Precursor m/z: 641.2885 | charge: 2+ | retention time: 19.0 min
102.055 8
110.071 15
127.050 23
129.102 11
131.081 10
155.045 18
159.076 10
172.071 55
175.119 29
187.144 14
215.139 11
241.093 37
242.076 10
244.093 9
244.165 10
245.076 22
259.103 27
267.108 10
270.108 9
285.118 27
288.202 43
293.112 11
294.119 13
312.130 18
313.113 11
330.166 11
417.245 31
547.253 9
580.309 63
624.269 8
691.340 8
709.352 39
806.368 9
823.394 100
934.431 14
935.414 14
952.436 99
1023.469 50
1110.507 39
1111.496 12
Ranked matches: {"GNSAENEYELR": "99%"}
PTMs: none | Precursor mass error: -0.7 ppm | Share of listed intensity explained: 79% | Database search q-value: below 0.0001 | Neutral mass: 1280.562 Da
Ions assigned:
* 102.055 = Imm-E
* 131.081 = int SA-CO
* 155.045 = b2-NH3
* 159.076 = int SA
* 172.071 = b2
* 175.119 = y1
* 241.093 = b3-H2O
* 242.076 = b3-NH3
* 244.093 = int EN
* 259.103 = b3
* 288.202 = y2
* 293.112 = int EY
* 312.130 = b4-H2O
* 313.113 = b4-NH3
* 417.245 = y3
* 580.309 = y4
* 691.340 = y5-H2O
* 709.352 = y5
* 806.368 = y6-NH3
* 823.394 = y6
* 934.431 = y7-H2O
* 935.414 = y7-NH3
* 952.436 = y7
* 1023.469 = y8
* 1110.507 = y9

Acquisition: Derived from Nezara viridula. Sample details: material: salivary glands; sex and stage: mature female; extract: soluble protein extract, trypsin digest. Digestion of the proteins employed trypsin. The mass spectrometer was Q Exactive Plus.